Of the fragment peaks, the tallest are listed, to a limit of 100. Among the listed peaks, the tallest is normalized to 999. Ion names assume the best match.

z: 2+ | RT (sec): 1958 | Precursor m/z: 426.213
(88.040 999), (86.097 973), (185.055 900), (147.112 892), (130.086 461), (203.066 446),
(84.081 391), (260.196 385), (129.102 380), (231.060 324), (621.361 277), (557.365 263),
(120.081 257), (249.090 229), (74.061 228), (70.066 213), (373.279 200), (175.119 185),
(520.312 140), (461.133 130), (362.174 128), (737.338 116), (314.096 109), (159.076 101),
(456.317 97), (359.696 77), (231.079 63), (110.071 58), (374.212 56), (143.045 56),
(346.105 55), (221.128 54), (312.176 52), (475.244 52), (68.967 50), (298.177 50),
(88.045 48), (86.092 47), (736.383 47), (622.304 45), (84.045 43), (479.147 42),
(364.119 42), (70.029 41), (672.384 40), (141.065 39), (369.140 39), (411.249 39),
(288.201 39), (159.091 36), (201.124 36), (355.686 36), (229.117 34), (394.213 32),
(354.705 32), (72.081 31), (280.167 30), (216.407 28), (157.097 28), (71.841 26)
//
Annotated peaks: {"immonium T": 74.06, "immonium K-NH3": 84.08, "immonium L/I": 86.10, "a1": 88.04, "y1-H2O": 129.10, "y1-NH3": 130.09, "y1": 147.11, "a2": 203.07, "b2": 231.06, "internal TM[Oxidation]-H2O": 231.08, "internal TM[Oxidation]": 249.09, "y2": 260.20, "b3-H2O": 314.10, "internal DTM[Oxidation]-H2O": 346.11, "y6-H2O++": 359.70, "internal TM[Oxidation]I": 362.17, "internal DTM[Oxidation]": 364.12, "y3": 373.28, "internal M[Oxidation]IL": 374.21, "prec-CH4SO++": 394.21, "y4-CH4SO": 456.32, "b4-H2O": 461.13, "b4": 479.15, "y4": 520.31, "y5-CH4SO": 557.37, "y5": 621.36, "y6": 736.38}
Candidates:
* DDTM[Oxidation]ILK 50%
* DDTM[Oxidation]LLK 50%
Leucine and isoleucine cannot be told apart here.
Neutral mass: 850.411 Da

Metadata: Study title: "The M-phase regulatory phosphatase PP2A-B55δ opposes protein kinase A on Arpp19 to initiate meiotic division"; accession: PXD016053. The specimen is from Xenopus laevis. The sample was digested using trypsin. Spectra from Q Exactive Plus.